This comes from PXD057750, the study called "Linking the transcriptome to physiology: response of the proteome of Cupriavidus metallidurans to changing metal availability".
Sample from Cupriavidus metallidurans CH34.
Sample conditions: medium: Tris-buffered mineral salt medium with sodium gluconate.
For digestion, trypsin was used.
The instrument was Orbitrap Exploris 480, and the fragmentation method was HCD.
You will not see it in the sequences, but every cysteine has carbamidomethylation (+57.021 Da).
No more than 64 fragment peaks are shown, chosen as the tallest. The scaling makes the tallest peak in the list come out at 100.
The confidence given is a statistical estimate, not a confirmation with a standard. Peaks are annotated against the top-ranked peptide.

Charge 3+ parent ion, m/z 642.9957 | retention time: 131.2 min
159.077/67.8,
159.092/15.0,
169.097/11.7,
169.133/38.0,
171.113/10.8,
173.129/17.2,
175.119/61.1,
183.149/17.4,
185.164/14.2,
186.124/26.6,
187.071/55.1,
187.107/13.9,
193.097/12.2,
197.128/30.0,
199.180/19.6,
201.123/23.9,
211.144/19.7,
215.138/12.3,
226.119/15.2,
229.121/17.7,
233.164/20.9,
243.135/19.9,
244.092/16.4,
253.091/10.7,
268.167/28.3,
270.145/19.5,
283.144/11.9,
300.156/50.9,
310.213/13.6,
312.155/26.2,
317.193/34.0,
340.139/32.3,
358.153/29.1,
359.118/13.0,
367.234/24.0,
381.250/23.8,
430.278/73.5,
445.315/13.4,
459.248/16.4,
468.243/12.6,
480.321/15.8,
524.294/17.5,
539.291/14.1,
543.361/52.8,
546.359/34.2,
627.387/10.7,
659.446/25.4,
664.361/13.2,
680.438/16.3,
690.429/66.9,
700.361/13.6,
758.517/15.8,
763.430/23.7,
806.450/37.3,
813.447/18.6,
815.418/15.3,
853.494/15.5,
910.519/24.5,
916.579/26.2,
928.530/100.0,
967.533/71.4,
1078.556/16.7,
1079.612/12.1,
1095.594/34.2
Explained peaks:
175.119: y1 +R
317.193: y3 +AA
430.278: y4 +L
543.361: y5 +I
690.429: y6 +F
853.494: y7 +Y
910.519: y8 +G
967.533: y9 +G
1095.594: y10 +Q
187.071: b2 +DA
300.156: b3 +L
1078.556: y10-17
159.077: a2
Putative IDs:
* DALMNSSLQGGYFILAAR (confidence 99%)
Chemical formula: C85H135N23O26S | Monoisotopic mass: 1925.9669 Da | Explained intensity: 37% | Protein: Putative NADH dehydrogenase/NAD(P)H nitroreductase Rmet_1009 (rutE, Q1LPN1) | Species: Cupriavidus metallidurans